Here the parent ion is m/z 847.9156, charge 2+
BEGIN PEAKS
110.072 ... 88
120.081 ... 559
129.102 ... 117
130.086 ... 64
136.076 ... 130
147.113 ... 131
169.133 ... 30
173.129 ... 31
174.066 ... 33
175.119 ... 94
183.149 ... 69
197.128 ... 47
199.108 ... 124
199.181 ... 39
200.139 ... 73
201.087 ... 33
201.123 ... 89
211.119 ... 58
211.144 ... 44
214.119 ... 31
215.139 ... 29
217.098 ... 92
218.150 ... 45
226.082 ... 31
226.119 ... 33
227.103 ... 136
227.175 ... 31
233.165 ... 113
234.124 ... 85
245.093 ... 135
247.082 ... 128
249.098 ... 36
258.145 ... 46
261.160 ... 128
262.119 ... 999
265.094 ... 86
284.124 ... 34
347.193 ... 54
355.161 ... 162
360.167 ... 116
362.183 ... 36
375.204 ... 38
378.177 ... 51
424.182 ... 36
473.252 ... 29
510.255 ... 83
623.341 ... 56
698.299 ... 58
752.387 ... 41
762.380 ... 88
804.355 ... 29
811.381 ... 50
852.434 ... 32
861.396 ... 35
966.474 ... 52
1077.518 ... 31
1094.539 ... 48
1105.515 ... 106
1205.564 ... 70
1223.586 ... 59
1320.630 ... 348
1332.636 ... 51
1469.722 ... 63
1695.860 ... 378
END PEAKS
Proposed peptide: FNIPEQS(fo)VELYAEK
Probability: 85%
Chemical formula: C77H115N17O26; Calculated mass: 1693.8199 Da; Error: -1.9 ppm; Backbone bonds with an ion: 10 of 13; Observed mass: 1693.817 Da; Stretches of unproven order: F1-N2, S7-V8, A12-E13
Peak labels: 120.081 Imm-F, 129.102 y1-18, 130.086 y1-17, 136.076 Imm-Y, 147.113 y1, 183.149 IP-28 internal, 199.108 PE-28 internal, 201.087 AE internal, 211.144 IP internal, 227.103 PE internal, 234.124 a2, 245.093 b2-17, 258.145 y2-18, 262.119 b2, 347.193 y3, 355.161 PEQ internal, 375.204 b3, 510.255 y4, 623.341 y5, 698.299 PEQS(fo)VE internal, 752.387 y6, 966.474 y8, 1077.518 y9-17, 1094.539 y9, 1205.564 y10-18, 1223.586 y10, 1320.630 y11

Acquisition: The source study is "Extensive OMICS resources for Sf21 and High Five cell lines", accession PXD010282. The study covers Spodoptera frugiperda and Trichoplusia ni. The sample: strain: Sf21; material: cells; extract: tryptic peptides, high pH reversed-phase prefractionated; method: MaxQuant Andromeda peak list, HCD FTMS. The protease here was trypsin. Where isotope peaks gave a fragment's charge, it was converted to its singly charged m/z.